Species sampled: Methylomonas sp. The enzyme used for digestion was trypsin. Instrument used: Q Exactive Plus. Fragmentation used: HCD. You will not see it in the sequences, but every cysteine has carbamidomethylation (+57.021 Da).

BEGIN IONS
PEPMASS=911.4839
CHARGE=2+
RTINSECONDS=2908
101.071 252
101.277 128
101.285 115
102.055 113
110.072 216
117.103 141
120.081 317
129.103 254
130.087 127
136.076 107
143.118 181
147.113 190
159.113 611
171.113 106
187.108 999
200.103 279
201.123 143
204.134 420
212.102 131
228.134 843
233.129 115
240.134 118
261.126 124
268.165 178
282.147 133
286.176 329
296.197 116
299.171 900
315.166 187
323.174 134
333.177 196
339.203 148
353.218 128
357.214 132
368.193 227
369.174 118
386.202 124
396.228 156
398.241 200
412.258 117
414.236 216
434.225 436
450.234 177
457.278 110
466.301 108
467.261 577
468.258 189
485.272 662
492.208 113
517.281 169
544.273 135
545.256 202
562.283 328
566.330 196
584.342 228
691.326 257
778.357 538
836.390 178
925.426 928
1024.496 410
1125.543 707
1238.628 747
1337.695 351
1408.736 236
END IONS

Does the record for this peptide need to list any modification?
The answer is no.

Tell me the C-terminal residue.
Lysine, i.e. K.

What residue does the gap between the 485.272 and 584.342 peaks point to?
Delta = 99.070; match: valine (V) (residue mass 99.068).

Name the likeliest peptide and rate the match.
#1 SVVQAVLTVFSEQTEGK - confident, 99%

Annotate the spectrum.
Q immonium at 101.071; E immonium at 102.055; F immonium at 120.081; y1-H2O at 129.103; y1-NH3 at 130.087; internal AV-CO at 143.118; y1 at 147.113; a2 at 159.113; internal AV at 171.113; b2 at 187.108; internal QA at 200.103; internal TV at 201.123; y2 at 204.134; internal VQ at 228.134; b3-H2O at 268.165; b3 at 286.176; internal VQA at 299.171; y3-H2O at 315.166; y3 at 333.177; b4-H2O at 396.228; internal VVQA at 398.241; internal QAVL at 412.258; b4 at 414.236; y4 at 434.225; a5 at 457.278; b5-H2O at 467.261; b5 at 485.272; internal FSEQ at 492.208; y5-H2O at 544.273; y5-NH3 at 545.256; y5 at 562.283; b6-H2O at 566.330; b6 at 584.342; y6 at 691.326; y7 at 778.357; y8 at 925.426; y9 at 1024.496; y10 at 1125.543; y11 at 1238.628; y12 at 1337.695; y13 at 1408.736

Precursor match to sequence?
The calculated value is m/z 911.4833, and the resulting error is +0.7 ppm.

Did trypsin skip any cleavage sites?
No missed sites.